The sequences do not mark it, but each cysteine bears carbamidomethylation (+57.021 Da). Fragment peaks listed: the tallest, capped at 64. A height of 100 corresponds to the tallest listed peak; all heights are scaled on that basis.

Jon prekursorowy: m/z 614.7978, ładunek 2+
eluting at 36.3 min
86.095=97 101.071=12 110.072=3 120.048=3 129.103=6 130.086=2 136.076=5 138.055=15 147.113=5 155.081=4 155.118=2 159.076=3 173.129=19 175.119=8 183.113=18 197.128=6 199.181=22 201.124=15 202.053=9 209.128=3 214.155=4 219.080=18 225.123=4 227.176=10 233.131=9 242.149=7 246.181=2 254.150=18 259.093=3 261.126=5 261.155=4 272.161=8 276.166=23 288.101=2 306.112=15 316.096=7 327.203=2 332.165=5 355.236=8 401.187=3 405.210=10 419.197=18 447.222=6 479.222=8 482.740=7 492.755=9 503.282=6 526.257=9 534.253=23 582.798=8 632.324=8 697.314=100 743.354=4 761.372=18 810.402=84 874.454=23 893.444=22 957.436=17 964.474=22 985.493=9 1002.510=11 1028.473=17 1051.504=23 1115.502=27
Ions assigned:
ion	m/z
y1	175.119
y2	276.166
y3	405.210
y4	534.253
y5	697.314
y6	810.402
y7	957.436
y7^2+	479.222
y8	1028.473
y9	1115.502
b2	201.124
b3	272.161
b4	419.197
y7-64^2+	447.222
y8-64	964.474
y9-64	1051.504
b2-18	183.113
b3-18	254.150
b4-18	401.187
a2	173.129
parent-64^2+	582.798
internal-SA	159.076
internal-AM[Oxidation]	219.080
internal-M[Oxidation]I-28	233.131
internal-EE	259.093
internal-M[Oxidation]I	261.126
internal-SAM[Oxidation]-18	288.101
internal-SAM[Oxidation]	306.112
internal-AM[Oxidation]I	332.165
imm L/I	86.095
imm Y	136.076
Peptide: ISAM[Oxidation]IYEETR [0.99]
Formula: C52H85N13O19S
Precursor error: +0.4 ppm
Matched intensity: 71%
Cleavages seen: 9 of 9
From protein: Histone H4 (SMACR_02364, A0A8S8ZYB3)
Protein positions: 47-56
Species: Sordaria macrospora
Precursor neutral mass: 1227.581 Da
Looks chimeric with: ILQIEEEQVK (2+), giving y1 147.113, b2 227.176, y2 246.181, b3 355.236, y4 503.282, y5 632.324, y6 761.372, y7 874.454, y8 1002.510

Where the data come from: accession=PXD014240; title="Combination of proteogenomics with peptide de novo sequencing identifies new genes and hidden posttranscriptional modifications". Organism(s): Sordaria macrospora. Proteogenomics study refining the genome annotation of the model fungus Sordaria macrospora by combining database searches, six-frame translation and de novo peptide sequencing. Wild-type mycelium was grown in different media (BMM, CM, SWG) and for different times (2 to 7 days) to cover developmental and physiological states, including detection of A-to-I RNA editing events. The sample: strain: R19027 (wild type); genotype: wild type; genome: PRJNA391581; material: mycelium; time: 7 days; medium: BMM liquid medium; method: trypsin digestion, pH 8. enzyme=trypsin.